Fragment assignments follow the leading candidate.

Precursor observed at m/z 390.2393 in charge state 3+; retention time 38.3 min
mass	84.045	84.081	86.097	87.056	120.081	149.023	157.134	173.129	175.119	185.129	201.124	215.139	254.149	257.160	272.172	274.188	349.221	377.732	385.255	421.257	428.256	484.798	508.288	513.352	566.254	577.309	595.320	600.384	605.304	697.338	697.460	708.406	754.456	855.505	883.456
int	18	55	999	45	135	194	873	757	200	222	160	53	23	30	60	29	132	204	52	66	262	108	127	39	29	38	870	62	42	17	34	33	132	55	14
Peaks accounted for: y1 +R = 175.119; y2 +P = 272.172; y3 +L = 385.255; y4 +K = 513.352; y5 +S = 600.384; y6++ +P = 349.221; y7 +G = 754.456; y7++ = 377.732; y8 +T = 855.505; y8++ = 428.256; y9++ +I = 484.798; b2 +SL = 201.124; a2 = 173.129; internal IT = 215.139; imm. K-NH3 = 84.081; imm. L/I = 86.097
Proposed sequence: SLITGPSKLPR - confident, 99%
Modifications: none
Calculated mass: 1167.6976 Da
Explained intensity: 54%
Backbone bonds with an ion: 9 of 10
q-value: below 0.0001
Taxon: Mus musculus
Measured neutral mass: 1167.696 Da
Residues the ladder does not order: S1-L2

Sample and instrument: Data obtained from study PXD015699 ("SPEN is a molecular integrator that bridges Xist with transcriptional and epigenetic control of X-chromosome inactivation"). Derived from Mus musculus. Conditions of this sample: material: nuclear extract; extract: GFP-trap immunoprecipitate. Proteins were subjected to digestion with trypsin. Instrument: Q Exactive HF-X, HCD.